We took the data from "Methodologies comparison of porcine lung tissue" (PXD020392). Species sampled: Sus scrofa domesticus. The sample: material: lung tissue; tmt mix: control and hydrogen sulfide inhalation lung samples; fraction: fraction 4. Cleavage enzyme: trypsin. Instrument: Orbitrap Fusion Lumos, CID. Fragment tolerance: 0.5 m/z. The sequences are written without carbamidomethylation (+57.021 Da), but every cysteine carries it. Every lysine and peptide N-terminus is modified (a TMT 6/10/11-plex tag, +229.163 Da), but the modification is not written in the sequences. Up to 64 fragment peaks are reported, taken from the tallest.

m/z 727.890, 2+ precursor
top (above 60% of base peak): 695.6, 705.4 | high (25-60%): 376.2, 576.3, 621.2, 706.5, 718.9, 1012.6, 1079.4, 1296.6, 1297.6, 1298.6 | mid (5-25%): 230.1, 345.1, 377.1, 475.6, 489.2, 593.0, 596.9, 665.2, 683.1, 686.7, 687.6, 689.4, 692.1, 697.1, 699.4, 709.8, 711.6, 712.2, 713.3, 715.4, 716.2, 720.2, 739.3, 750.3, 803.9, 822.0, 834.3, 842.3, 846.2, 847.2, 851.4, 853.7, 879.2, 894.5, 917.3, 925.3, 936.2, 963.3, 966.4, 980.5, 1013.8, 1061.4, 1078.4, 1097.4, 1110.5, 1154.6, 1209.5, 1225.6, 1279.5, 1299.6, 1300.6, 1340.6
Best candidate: DFEEETVK (99%)
Elemental formula: C59[13C]8H105N11[15N]2O22
Intensity explained: 37%
Bonds covered: 5 of 7
Observed mass: 1453.765 Da
What each peak is:
ion	m/z
y1	376.2
y3	576.3
y4	705.4
y5	834.3
y7	1110.5
b1	345.1
b3	621.2
b4	750.3
b5	879.2
b7	1079.4
b7-H2O	1061.4
a5	851.4
y6 or b6-NH3	963.3
precursor-H2O^2	718.9
y1 isotope	377.1
y4 isotope	706.5